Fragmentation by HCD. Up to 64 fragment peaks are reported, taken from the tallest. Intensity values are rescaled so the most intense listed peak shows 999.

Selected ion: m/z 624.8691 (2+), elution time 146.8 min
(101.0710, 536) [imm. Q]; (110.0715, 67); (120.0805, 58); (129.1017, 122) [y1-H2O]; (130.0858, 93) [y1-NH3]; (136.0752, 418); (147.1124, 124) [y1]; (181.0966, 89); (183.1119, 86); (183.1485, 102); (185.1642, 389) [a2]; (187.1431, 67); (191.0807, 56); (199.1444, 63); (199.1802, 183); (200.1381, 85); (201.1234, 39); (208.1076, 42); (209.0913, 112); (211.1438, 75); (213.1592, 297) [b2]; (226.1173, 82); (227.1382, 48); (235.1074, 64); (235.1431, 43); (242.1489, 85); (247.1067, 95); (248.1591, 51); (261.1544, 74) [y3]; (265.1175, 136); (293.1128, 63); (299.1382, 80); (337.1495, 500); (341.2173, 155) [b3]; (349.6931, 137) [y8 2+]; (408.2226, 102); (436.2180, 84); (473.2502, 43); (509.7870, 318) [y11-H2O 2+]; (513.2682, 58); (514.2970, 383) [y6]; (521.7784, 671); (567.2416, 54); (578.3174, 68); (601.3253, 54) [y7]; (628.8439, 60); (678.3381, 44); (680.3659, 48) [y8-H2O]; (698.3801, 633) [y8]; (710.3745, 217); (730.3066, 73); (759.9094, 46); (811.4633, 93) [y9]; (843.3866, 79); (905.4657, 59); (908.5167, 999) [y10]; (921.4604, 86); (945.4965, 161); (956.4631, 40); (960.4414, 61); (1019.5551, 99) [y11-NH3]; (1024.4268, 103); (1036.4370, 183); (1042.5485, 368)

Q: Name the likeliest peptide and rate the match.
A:
1. VLQPLPSPGVGGK (confident)

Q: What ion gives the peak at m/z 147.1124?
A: For m/z 147.1124, the assignment is y1: the last residue (K), charge 1+.

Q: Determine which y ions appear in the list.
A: y1, y3, y6, y7, y8, y9 and y10.

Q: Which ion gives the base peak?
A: m/z 908.5167 represents y10, namely the last 10 residues (PLPSPGVGGK), charge 1+.

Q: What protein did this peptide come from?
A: Collagen alpha-3(VI) chain (COL6A3, P12111), residues 1219 to 1231.